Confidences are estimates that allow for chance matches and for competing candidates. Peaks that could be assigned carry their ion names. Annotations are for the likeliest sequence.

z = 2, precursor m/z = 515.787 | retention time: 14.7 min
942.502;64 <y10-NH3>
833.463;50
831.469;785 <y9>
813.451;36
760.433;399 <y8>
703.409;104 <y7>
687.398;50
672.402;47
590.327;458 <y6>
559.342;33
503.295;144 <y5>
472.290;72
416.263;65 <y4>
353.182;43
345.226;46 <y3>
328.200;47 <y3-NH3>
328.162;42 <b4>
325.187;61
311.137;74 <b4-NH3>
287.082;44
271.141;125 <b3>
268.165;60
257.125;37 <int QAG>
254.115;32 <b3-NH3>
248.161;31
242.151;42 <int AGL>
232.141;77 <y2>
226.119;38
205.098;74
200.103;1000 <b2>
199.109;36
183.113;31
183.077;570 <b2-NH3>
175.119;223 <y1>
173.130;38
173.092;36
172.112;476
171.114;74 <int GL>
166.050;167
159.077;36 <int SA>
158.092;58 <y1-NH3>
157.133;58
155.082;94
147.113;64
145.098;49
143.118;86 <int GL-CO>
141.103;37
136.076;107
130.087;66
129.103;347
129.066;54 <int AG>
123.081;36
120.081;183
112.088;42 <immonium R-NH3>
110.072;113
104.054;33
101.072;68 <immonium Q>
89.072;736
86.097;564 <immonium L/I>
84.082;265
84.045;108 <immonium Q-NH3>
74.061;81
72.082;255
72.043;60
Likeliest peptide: AQAGLSSALGR (almost certain)
Organism: Nitrospira moscoviensis
Neutral mass: 1029.559 Da
Residues whose order the peaks leave open: A1-Q2

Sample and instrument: Species sampled: Nitrospira moscoviensis. Sample conditions: strain: M-1; genome: NZ_CP011801.1; material: cells; medium: NOB mineral salts medium with nitrite; setting: membrane bioreactor, steady state; extract: membrane protein fraction (DDM solubilised). The peptides result from digestion with trypsin. Measured on Q Exactive.